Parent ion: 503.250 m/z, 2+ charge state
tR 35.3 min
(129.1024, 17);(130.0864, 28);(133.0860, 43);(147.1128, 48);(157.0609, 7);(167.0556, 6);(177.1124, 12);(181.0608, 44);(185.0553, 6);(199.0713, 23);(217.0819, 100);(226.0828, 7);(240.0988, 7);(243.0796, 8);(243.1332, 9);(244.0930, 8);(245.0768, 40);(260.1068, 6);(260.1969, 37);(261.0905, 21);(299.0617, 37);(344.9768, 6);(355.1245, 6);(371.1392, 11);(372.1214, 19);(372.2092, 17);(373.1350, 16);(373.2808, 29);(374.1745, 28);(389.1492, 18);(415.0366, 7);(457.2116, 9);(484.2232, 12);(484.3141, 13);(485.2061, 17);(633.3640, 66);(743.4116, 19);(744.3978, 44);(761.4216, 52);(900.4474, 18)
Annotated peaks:
- y1-H2O, 129.1024
- y1-NH3, 130.0864
- y1, 147.1128
- a2, 217.0819
- ME-H2O internal, 243.0796
- EL internal, 243.1332
- b2, 245.0768
- QM internal, 260.1068
- y2, 260.1969
- ME internal, 261.0905
- b3-H2O, 355.1245
- EQM-H2O internal, 371.1392
- y6-H2O²⁺, 372.2092
- b3, 373.1350
- y3, 373.2808
- MEL internal, 374.1745
- EQM internal, 389.1492
- y4-H2O, 484.3141
- y5, 633.3640
- y6-H2O, 743.4116
- y6-NH3, 744.3978
- y6, 761.4216
Peptide: N[+0.9840]EQMELIK
Conf.: 0.99
Monoisotopic mass: 1004.4848 Da; Bonds covered: 5 of 7; Protein: Uronyl 2-sulfotransferase (UST, Q9Y2C2); Observed mass: 1004.485 Da

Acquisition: The sample was obtained from Homo sapiens. Proteins were proteolysed with trypsin. Acquired with HCD fragmentation.